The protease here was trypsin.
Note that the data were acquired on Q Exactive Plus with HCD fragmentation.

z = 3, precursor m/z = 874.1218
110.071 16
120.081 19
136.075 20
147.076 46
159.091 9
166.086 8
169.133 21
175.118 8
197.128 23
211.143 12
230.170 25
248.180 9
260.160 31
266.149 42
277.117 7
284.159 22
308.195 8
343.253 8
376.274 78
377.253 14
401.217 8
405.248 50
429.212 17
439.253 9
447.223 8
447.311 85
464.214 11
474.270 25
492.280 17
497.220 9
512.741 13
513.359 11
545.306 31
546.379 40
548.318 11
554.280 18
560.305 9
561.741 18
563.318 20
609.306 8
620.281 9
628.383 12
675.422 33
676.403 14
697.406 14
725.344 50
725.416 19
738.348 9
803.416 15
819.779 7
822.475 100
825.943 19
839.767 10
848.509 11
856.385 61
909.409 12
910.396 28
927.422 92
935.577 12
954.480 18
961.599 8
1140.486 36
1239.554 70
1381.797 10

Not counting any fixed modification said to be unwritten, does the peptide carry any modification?
Yep: a TMT 6/10/11-plex tag on the N-terminus and a TMT 6/10/11-plex tag on K19.

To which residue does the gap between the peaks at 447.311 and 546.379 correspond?
It works out to 99.068, which fits valine (V) (residue mass 99.068).

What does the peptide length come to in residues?
Peptide length = 19 residues.

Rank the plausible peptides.
(tmt)-SYEEGDTEVPVSYLFEVAK(tmt) [99%]

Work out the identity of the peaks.
y2 = 447.311; y1 = 376.274; b9 = 1239.554; int(PVS-18) = 266.149; y3 = 546.379; b8 = 1140.486; y4 = 675.422; b6 = 910.396; tag ion = 230.170; int(PVS) = 284.159; immonium Y = 136.075; immonium F = 120.081; y6 = 935.577; y10 = 1381.797; int(PVSYL) = 560.305; b4 = 738.348; b3 = 609.306; int(PVSY) = 447.223